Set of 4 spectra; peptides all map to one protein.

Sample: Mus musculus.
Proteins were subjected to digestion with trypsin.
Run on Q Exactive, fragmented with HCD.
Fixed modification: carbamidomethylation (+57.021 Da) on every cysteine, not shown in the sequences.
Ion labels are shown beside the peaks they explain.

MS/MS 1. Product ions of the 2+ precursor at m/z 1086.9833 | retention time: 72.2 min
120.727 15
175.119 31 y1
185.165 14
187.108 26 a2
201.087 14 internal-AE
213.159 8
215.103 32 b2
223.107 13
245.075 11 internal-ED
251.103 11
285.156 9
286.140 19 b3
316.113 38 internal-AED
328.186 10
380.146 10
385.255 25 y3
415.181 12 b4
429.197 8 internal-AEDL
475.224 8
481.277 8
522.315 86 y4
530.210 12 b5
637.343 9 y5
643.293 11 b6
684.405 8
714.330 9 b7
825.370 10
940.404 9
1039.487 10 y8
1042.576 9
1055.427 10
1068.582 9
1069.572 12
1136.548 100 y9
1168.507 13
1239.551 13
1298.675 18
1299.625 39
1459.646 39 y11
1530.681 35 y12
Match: DVAEDLACYPSWEDHPLR (confidence 99%)

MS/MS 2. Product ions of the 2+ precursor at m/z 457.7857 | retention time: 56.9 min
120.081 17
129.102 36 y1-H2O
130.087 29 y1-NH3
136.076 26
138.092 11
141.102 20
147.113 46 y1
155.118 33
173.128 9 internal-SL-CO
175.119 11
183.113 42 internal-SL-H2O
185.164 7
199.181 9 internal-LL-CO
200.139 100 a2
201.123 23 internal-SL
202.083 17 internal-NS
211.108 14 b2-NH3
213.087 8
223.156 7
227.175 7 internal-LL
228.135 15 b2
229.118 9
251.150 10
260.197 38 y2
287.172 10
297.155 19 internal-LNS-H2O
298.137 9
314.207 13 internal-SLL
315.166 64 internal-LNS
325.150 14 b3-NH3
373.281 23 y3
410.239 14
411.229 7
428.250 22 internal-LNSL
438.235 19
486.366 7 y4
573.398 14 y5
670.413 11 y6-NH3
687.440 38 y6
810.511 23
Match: NLNSLLLK (confidence 99%)

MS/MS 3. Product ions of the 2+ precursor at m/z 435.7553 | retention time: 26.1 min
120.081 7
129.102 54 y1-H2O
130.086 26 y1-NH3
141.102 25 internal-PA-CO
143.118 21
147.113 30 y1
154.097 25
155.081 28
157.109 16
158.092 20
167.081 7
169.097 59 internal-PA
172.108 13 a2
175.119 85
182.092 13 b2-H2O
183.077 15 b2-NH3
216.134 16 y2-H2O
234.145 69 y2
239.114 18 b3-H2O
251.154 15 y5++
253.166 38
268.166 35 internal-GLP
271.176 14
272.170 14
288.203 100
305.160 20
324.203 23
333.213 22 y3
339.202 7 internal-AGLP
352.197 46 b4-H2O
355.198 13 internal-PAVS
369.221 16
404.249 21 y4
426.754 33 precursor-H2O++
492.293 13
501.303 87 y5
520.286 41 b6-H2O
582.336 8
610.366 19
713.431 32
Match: QAGLPAVSK (confidence 99%)

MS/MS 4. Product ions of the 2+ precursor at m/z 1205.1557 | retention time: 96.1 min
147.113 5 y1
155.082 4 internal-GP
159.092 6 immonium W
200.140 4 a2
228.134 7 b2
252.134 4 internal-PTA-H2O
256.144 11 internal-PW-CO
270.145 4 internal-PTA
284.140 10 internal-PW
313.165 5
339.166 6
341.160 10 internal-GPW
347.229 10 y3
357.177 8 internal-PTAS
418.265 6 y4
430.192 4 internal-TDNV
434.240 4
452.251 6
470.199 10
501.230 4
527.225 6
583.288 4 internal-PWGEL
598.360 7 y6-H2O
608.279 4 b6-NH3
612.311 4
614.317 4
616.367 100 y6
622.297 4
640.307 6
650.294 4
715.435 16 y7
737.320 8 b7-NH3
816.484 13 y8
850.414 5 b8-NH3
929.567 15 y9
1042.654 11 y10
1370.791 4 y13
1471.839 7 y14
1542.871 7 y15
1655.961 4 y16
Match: NLGPWGELATDNVILTVPTASLK (confidence 99%)

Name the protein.
TRPM8 channel-associated factor 2 (Tcaf2, Q921K8).

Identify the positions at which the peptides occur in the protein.
NLNSLLLK (310-317), QAGLPAVSK (472-480), NLGPWGELATDNVILTVPTASLK (658-680), DVAEDLACYPSWEDHPLR (896-913).

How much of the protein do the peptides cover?
Sequence coverage: 58/919 residues, 6%.